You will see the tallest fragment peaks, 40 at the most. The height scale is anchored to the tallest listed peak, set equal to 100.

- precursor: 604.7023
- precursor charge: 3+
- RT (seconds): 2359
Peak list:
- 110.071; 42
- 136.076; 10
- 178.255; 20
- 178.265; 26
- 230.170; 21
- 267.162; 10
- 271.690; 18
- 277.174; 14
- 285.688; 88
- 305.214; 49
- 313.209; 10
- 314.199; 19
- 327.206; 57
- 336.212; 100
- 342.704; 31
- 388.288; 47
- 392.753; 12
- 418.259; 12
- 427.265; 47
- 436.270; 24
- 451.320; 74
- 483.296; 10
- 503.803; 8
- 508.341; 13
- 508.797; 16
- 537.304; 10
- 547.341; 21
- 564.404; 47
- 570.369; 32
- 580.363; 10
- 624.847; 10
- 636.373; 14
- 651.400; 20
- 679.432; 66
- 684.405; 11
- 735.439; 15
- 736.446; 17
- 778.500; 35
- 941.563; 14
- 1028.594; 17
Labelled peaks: 451.320 -> y1 +K[TMTpro] | 564.404 -> y2 +I | 679.432 -> y3 +D | 778.500 -> y4 +V | 941.563 -> y5 +Y | 1028.594 -> y6 +S | 570.369 -> b2 +[TMTpro]-KH | 285.688 -> b2^2 | 336.212 -> b3^2 +T | 392.753 -> b4^2 +L | 436.270 -> b5^2 +S | 624.847 -> b8^2 +YVD | 277.174 -> b2-NH3^2 | 327.206 -> b3-H2O^2 | 427.265 -> b5-H2O^2 | 508.797 -> b6-H2O^2 | 110.071 -> immonium H | 136.076 -> immonium Y | 305.214 -> intact tag
Proposed sequence: [TMTpro]-KHTLSYVDIK[TMTpro]
Reliability: 0.90
Runners-up: K[TMTpro]HTLSYVDIK[TMTpro] - 0.10
These differ only in where the modification sits.
PTMs: a TMTpro tag on the N-terminus and a TMTpro tag on K10
Calculated mass: 1811.0802 Da
Precursor mass error: +2.7 ppm
Matched intensity: 67%
Bond coverage: 8 of 9
Species: Mus musculus
Observed mass: 1811.085 Da
Residues the ladder does not order: K1-H2

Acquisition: The sample material stems from Mus musculus. The peptides result from digestion with trypsin. MS2 spectra: HCD, acquired on Orbitrap Fusion Lumos.